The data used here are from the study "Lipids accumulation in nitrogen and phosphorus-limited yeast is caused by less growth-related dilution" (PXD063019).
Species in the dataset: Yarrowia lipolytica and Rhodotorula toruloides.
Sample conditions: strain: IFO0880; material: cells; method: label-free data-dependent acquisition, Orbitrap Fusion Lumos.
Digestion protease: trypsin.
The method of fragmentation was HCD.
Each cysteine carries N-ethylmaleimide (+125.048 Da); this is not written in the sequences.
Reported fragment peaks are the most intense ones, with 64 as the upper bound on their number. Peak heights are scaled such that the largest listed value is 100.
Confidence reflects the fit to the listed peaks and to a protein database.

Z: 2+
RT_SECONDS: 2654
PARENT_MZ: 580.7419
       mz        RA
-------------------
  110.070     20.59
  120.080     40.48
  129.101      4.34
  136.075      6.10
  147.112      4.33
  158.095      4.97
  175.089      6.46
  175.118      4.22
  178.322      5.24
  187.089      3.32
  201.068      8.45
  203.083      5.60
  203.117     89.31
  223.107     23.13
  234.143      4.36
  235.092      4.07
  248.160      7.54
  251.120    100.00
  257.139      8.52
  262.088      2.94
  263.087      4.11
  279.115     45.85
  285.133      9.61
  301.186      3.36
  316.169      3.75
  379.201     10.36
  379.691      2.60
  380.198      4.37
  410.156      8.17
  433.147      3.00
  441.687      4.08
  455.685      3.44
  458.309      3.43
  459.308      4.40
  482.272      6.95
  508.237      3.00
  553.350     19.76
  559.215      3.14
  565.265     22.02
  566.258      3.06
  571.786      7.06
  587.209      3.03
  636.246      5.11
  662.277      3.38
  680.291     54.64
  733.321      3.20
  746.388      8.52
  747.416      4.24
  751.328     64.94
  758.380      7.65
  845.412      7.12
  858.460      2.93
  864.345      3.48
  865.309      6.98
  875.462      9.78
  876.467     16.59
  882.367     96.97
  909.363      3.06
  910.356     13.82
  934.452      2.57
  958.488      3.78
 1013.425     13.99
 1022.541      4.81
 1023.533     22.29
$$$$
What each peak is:
120.080,F immonium
129.101,y1-H2O
147.112,y1
175.089,int MA-CO
203.083,int MA
235.092,int MM-CO
248.160,y2
251.120,a2
263.087,int MM
279.115,b2
379.201,y3
410.156,b3
441.687,y8++
508.237,y4
565.265,y5
662.277,y6-H2O
680.291,y6
733.321,y7-H2O
751.328,y7
882.367,y8
Sequences that fit:
#1 FMMAN[+0.9840]GEMTK, confident, 99%
Intensity explained: 55%
Bond coverage: 8 of 9
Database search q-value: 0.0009
Order not fixed by the main ion series: F1-M2